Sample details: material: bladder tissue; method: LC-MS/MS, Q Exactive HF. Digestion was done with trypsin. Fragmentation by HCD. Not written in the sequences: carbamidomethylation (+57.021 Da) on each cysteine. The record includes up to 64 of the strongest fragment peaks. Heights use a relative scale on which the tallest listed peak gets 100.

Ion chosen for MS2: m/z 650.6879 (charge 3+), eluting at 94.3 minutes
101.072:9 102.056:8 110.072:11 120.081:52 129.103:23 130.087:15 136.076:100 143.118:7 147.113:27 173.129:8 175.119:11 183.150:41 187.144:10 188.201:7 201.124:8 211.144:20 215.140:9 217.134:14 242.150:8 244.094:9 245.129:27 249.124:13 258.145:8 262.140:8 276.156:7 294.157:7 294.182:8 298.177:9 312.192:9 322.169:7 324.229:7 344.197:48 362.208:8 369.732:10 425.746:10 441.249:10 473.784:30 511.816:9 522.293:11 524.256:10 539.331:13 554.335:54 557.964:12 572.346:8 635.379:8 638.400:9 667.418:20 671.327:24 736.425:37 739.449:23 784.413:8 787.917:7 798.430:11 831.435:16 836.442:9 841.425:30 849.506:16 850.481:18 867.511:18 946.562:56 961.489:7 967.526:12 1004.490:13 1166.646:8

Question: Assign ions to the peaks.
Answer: 147.113: y1, 276.156: y2, 522.293: y4, 635.379: y5, 736.425: y6, 849.506: y7, 946.562: y8, 473.784: y8++, 1166.646: y10, 524.256: b4, 671.327: b5, 784.413: b6, 841.425: b7, 1004.490: b8, 129.103: y1-H2O, 130.087: y1-NH3, 258.145: y2-H2O, 183.150: int(PI-CO), 187.144: int(IT-CO), 211.144: int(PI), 215.140: int(IT), 294.182: int(PIT-H2O), 312.192: int(PIT), 344.197: int(TLF-H2O), 362.208: int(TLF), 572.346: int(PITLF), 101.072: immonium Q, 102.056: immonium E, 110.072: immonium H, 120.081: immonium F, 136.076: immonium Y

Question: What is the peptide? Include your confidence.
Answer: [+43.0058]-KHSQFIGYPITLFVEK 0.98

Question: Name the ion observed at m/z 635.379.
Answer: The signal at m/z 635.379 corresponds to y5, namely the last 5 residues (LFVEK), charge 1+.

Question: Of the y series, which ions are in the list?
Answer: y1, y2, y4, y5, y6, y7, y8 and y10.

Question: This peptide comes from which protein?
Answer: Putative heat shock protein HSP 90-alpha A5 (HSP90AA5P, Q58FG0), residues 39 to 54; the same sequence is also encoded elsewhere (other genes: 1).